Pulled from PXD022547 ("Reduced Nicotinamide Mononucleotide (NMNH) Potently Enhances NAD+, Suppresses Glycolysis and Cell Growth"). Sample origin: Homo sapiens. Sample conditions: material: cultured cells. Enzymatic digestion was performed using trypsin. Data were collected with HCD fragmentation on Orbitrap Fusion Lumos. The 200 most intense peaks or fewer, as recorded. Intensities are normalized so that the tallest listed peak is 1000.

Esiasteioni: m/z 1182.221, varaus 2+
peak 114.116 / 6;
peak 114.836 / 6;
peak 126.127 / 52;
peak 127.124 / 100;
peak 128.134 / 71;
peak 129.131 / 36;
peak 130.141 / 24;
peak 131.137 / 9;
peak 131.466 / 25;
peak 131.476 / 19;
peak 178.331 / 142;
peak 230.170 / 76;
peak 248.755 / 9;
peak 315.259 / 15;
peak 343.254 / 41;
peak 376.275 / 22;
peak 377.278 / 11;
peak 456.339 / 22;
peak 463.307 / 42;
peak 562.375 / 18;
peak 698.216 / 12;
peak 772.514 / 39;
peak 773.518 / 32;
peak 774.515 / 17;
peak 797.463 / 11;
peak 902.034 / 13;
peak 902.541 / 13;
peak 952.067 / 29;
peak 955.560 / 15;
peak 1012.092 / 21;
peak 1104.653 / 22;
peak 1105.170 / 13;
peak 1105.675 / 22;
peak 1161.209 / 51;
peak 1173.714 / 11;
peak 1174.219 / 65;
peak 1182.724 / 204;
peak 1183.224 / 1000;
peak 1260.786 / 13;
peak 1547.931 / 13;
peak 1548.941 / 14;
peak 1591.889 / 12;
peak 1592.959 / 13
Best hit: [TMT6plex]-IISTTASK[TMT6plex]TETPIVSK[TMT6plex] - confident, 99%
Modified residues: a TMT 6/10/11-plex tag on the N-terminus, a TMT 6/10/11-plex tag on K8 and a TMT 6/10/11-plex tag on K16; Chemical formula: C97[13C]12H190N21[15N]3O32; Calculated monoisotopic mass: 2362.4292 Da; Share of listed intensity explained: 29%; Protein: Vesicle-associated membrane protein-associated protein B/C (VAPB, O95292); Organism: Homo sapiens
Identified fragments: 126.127 is reporter | 127.124 is reporter | 128.134 is reporter | 129.131 is reporter | 130.141 is reporter | 131.137 is reporter | 230.170 is whole tag | 315.259 is a1 | 343.254 is b1 | 376.275 is y1 | 377.278 is y1 iso1 | 456.339 is b2 | 463.307 is y2 | 562.375 is y3 | 772.514 is y5 | 773.518 is y5 iso1 | 774.515 is y5 iso2 | 902.034 is y13-H2O^2+ | 902.541 is y13-H2O^2+ iso1 | 1173.714 is prec-NH3^2+ | 1260.786 is b8 | 1547.931 is y10 | 1548.941 is y10 iso1